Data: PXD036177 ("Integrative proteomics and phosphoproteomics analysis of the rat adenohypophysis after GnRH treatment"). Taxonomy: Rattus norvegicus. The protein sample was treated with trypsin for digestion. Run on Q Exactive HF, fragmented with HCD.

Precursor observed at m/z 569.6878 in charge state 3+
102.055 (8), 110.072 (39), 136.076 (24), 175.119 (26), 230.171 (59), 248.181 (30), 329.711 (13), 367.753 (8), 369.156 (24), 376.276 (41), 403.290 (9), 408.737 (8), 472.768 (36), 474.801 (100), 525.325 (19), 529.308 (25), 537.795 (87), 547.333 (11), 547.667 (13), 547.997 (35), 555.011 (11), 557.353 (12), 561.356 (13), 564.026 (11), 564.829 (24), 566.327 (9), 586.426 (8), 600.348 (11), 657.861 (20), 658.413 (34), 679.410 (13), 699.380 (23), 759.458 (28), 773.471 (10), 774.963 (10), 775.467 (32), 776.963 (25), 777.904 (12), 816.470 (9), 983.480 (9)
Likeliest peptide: (tmt)-K(tmt)FVDTPGQK(tmt) [0.99]
Mods: a TMT 6/10/11-plex tag on the N-terminus, a TMT 6/10/11-plex tag on K1 and a TMT 6/10/11-plex tag on K9; Formula: C70[13C]12H134N15[15N]3O20; Calculated mass: 1706.0335 Da; Precursor mass error: +4.7 ppm; Backbone bonds with an ion: 5 of 8; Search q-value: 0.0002; Stretches of unproven order: K1-F2, V3-D4, G7-Q8
Explained peaks:
102.055 8 unknown
110.072 39 unknown
136.076 24 unknown
175.119 26 unknown
230.171 59 whole tag
248.181 30 unknown
329.711 13 y_4²⁺
367.753 8 b_2²⁺
369.156 24 unknown
376.276 41 y_1
403.290 9 unknown
408.737 8 unknown
472.768 36 unknown
474.801 100 b_4²⁺
525.325 19 b_5²⁺
529.308 25 unknown
537.795 87 unknown
547.333 11 unknown
547.667 13 unknown
547.997 35 unknown
555.011 11 unknown
557.353 12 unknown
561.356 13 y_3
564.026 11 unknown
564.829 24 unknown
566.327 9 unknown
586.426 8 unknown
600.348 11 unknown
657.861 20 unknown
658.413 34 y_4
679.410 13 unknown
699.380 23 unknown
759.458 28 y_5
773.471 10 unknown
774.963 10 unknown
775.467 32 unknown
776.963 25 unknown
777.904 12 unknown
816.470 9 unknown
983.480 9 unknown